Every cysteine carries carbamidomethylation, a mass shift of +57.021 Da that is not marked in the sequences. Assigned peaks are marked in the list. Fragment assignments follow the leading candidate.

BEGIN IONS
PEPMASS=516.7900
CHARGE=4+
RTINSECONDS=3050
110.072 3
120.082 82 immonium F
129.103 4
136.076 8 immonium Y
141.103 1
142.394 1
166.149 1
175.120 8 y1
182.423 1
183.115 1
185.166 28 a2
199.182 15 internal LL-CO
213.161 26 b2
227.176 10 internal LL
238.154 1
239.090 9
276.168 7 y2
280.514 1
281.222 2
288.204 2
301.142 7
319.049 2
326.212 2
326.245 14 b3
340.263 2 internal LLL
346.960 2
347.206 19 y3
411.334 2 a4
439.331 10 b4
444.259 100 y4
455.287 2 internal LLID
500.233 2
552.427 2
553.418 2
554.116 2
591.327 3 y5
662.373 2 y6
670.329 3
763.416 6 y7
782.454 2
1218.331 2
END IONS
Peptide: VLLLIDDEYKVTAFPATR
Probability correct: 99%
PTMs: none
Formula: C96H154N22O28
Calculated mass: 2063.1303 Da
Explained intensity: 86%
Bonds covered: 10 of 17
Precursor neutral mass: 2063.131 Da

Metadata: Taxonomy: Homo sapiens. Protease: trypsin. The fragmentation method was HCD.